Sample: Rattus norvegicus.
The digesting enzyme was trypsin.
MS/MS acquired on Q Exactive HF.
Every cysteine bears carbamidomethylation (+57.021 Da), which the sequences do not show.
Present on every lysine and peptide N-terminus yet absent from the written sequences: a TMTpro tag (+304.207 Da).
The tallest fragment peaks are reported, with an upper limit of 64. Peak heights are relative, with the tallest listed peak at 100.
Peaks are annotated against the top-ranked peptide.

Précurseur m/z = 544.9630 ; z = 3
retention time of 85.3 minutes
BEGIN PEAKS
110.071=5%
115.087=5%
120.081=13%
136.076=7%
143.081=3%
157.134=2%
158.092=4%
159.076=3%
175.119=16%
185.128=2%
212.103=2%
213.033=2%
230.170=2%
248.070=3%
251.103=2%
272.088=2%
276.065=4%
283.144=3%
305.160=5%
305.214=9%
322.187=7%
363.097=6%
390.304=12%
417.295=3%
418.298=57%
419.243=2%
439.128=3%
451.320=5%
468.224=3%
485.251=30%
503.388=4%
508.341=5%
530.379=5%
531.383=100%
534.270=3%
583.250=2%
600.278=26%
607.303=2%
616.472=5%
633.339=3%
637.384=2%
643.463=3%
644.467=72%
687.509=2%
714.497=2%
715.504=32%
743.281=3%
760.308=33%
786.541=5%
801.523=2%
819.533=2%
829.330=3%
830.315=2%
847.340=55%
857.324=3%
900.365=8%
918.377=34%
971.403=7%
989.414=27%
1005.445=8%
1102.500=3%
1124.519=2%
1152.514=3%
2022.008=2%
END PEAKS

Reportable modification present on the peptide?
None to report.

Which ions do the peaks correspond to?
175.119 y_1, 322.187 y_2, 485.251 y_3, 600.278 y_4, 760.308 y_5, 847.340 y_6, 918.377 y_7, 989.414 y_8, 1102.500 y_9, 418.298 b_1, 531.383 b_2, 644.467 b_3, 715.504 b_4, 786.541 b_5, 158.092 y_1-NH3, 305.160 y_2-NH3, 468.224 y_3-NH3, 583.250 y_4-NH3, 743.281 y_5-NH3, 829.330 y_6-H2O, 830.315 y_6-NH3, 900.365 y_7-H2O, 971.403 y_8-H2O, 390.304 a_1, 503.388 a_2, 616.472 a_3, 687.509 a_4, 115.087 AA-CO internal, 143.081 AA internal, 157.134 LA-CO internal, 159.076 AS internal, 185.128 LA internal, 248.070 SC internal, 276.065 CD internal, 363.097 SCD internal, 439.128 CDY internal, 120.081 Imm-F, 136.076 Imm-Y, 305.214 whole tag

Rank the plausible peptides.
ILLAASCDYFR (almost certain, 99%)

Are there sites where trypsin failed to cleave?
None present.